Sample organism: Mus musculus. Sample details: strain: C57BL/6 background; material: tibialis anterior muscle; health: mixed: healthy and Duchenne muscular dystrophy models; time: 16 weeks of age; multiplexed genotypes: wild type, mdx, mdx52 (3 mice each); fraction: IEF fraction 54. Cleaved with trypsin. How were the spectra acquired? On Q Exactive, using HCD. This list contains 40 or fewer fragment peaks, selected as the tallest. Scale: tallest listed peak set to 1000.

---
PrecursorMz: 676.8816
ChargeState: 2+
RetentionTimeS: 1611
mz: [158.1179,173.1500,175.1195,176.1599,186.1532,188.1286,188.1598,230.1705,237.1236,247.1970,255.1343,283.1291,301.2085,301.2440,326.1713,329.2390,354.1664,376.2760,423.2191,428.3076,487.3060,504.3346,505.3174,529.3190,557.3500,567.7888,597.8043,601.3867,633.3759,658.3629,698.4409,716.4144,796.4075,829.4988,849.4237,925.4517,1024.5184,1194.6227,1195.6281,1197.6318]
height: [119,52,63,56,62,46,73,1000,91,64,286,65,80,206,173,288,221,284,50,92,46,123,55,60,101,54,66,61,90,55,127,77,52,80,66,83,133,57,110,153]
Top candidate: (tmt)-VVEM(diox)EQK(tmt)
Match confidence: probable, 90%
Modified residues: a TMT 6/10/11-plex tag on the N-terminus, dioxidation on M4 and a TMT 6/10/11-plex tag on K7
Theoretical neutral mass: 1351.7423 Da
Error: +4.7 ppm
Explained intensity: 51%
Bonds covered: 6 of 6
Precursor neutral mass: 1351.749 Da
Ions assigned:
  230.1705 intact tag
  329.2390 b1
  376.2760 y1
  301.2440 a1
  1024.5184 y6
  504.3346 y2
  557.3500 b3
  428.3076 b2
  633.3759 y3
  925.4517 y5
  849.4237 b5
  796.4075 y4
  487.3060 y2-NH3